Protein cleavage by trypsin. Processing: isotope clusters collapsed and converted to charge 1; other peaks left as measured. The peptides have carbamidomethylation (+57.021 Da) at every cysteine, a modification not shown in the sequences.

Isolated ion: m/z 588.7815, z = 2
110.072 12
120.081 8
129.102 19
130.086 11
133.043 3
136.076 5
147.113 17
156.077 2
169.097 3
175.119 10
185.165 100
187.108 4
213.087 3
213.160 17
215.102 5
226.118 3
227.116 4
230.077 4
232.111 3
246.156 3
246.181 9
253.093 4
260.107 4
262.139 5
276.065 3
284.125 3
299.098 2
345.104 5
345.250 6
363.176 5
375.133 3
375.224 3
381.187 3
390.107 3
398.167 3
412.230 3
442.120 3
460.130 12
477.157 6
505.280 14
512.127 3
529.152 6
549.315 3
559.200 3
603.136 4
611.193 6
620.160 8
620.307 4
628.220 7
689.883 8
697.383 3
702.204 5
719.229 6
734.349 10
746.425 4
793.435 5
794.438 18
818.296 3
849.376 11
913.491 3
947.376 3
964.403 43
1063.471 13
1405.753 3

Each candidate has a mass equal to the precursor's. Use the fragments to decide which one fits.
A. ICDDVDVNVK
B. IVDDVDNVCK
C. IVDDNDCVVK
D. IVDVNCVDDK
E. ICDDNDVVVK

The answer is IVDDNDCVVK, option C. The b and y ion matches total 3 for A, 6 for B, 10 for C, 6 for D and 4 for E.

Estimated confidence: 0.99
Identified fragments:
  129.102 y1-H2O
  130.086 y1-NH3
  133.043 Imm-C(cam)
  147.113 y1
  185.165 a2
  187.108 int VD-CO
  213.160 b2
  215.102 int VD
  230.077 int DN
  232.111 int CV-CO
  246.181 y2
  260.107 int CV
  276.065 int DC
  345.104 int DDN
  345.250 y3
  375.133 int DCV
  390.107 int NDC
  460.130 int DDND
  505.280 y4
  620.307 y5
  734.349 y6
  849.376 y7
  947.376 y8-NH3
  964.403 y8
  1063.471 y9